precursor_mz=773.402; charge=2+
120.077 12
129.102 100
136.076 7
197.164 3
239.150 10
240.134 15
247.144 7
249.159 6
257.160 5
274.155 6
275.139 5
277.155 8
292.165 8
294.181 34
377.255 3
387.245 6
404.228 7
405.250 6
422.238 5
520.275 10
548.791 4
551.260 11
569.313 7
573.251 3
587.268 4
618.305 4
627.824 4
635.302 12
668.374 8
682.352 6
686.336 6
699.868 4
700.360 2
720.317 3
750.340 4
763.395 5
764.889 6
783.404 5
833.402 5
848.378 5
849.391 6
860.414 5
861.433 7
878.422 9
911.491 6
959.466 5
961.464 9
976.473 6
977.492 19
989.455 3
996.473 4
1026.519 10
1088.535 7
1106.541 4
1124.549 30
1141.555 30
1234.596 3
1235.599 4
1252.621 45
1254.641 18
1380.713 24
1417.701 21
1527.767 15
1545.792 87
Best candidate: KYIDDKDVFQKF
Confidence: 99%
Modifications: none
Chemical formula: C73H108N16O21
Matched intensity: 65%
Backbone bonds with an ion: 11 of 11
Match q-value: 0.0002
Protein match: Cullin-2 (CUL2, Q13617)
Location: 423-434
Neutral mass: 1544.789 Da
Residues whose order the peaks leave open: none
Interpreted peaks: parent at 1545.792, b10 at 1252.621, y2 at 294.181, b9 at 1124.549, y9 at 1141.555, b11 at 1380.713, y11 at 1417.701, b8 at 977.492, y10 at 1254.641, b5 at 635.302, y8 at 1026.519, b4 at 520.275, b7 at 878.422, b2 at 292.165, y5 at 668.374, y2-NH3 at 277.155, VF internal at 247.144, y4 at 569.313, Imm-Y at 136.076, y3-H2O at 404.228, b3 at 405.250, y7 at 911.491, parent-NH3++ at 764.889, b11-NH3++ at 682.352, b3-H2O at 387.245, b2-H2O at 274.155, b6 at 763.395, b7-H2O at 860.414, b2-NH3 at 275.139, QK internal at 257.160, y3 at 422.238, y6 at 783.404, b10-NH3 at 1235.599, b10-NH3++ at 618.305, y10++ at 627.824, b9-H2O at 1106.541, b10-H2O at 1234.596, a3 at 377.255

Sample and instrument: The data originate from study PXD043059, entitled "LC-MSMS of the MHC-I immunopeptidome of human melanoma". Biological source: Homo sapiens. Protease: none. Instrument of acquisition: orbitrap.